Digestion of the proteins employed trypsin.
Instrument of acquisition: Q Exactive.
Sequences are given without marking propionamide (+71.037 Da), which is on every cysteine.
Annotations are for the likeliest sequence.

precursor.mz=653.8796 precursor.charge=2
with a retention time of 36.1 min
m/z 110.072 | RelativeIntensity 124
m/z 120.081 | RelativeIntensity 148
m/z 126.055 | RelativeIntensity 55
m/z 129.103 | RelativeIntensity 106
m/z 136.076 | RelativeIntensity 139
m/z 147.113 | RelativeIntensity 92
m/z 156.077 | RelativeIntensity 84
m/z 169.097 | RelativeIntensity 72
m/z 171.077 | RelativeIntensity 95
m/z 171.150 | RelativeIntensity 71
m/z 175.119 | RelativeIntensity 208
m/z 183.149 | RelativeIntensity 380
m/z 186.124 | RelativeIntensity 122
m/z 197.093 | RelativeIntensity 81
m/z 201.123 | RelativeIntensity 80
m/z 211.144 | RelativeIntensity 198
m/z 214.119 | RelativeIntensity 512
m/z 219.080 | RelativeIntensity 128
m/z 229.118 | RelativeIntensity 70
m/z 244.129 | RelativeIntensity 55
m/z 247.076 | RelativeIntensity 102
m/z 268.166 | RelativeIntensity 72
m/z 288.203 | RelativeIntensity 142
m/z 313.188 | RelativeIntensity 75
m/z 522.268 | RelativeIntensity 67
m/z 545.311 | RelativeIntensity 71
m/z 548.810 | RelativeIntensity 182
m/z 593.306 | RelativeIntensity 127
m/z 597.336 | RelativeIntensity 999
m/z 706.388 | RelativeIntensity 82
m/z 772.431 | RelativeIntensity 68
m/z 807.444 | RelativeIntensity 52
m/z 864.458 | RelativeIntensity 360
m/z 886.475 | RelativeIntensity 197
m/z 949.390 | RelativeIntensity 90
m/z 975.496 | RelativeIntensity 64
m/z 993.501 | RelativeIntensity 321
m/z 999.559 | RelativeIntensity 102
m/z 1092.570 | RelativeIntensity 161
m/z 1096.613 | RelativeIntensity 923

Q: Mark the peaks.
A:
175.119 → y1 +R
288.203 → y2 +L
772.431 → y6
886.475 → y7 +N
999.559 → y8 +L
1096.613 → y9 +P
548.810 → y9^2
597.336 → y10^2 +P
211.144 → b2 +LP
183.149 → a2

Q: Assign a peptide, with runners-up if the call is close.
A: LPPLNNIQELR (secure)
Probable second peptide in the scan: VNVEGTLAFAER, 2+, precursor 653.35. Ions: b2 214.119, b3 313.188, y4 522.268, y5 593.306, y6 706.388, y8 864.458, y9 993.501, y10 1092.570